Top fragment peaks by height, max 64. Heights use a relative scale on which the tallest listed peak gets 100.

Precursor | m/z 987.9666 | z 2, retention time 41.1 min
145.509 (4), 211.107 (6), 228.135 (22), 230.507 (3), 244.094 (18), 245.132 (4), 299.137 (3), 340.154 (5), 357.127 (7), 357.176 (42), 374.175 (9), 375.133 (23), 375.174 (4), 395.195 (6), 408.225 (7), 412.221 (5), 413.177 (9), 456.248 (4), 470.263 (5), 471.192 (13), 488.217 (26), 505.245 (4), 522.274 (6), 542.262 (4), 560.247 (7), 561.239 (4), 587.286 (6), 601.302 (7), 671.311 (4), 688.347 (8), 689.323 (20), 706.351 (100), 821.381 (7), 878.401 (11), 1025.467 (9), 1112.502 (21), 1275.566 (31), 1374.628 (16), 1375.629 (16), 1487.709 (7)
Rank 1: LNEMIVYSFGDPSNNFK
P(correct): 99%
Not ruled out: -
Chemical formula: C89H131N21O28S
Monoisotopic mass: 1973.9193 Da
Bond coverage: 12 of 16
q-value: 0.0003
Neutral mass: 1973.919 Da
Order taken from the database: L1-N2, P12-S13, N15-K17
Ions assigned:
145.509 4 unassigned
211.107 6 b2-17
228.135 22 b2
230.507 3 unassigned
244.094 18 int. NE
245.132 4 int. MI
299.137 3 int. PSN
340.154 5 b3-17
357.127 7 unassigned
357.176 42 b3
374.175 9 int. EMI
375.133 23 int. NEM
375.174 4 unassigned
395.195 6 unassigned
408.225 7 y3
412.221 5 unassigned
413.177 9 int. PSNN
456.248 4 unassigned
470.263 5 unassigned
471.192 13 b4-17
488.217 26 b4
505.245 4 y4-17
522.274 6 y4
542.262 4 unassigned
560.247 7 int. PSNNF
561.239 4 unassigned
587.286 6 unassigned
601.302 7 b5
671.311 4 unassigned
688.347 8 y6-18
689.323 20 y6-17
706.351 100 y6
821.381 7 y7
878.401 11 y8
1025.467 9 y9
1112.502 21 y10
1275.566 31 y11
1374.628 16 y12
1375.629 16 y12 M+1
1487.709 7 y13

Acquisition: enzyme=trypsin. Acquisition details: instrument Q Exactive HF, fragmentation HCD.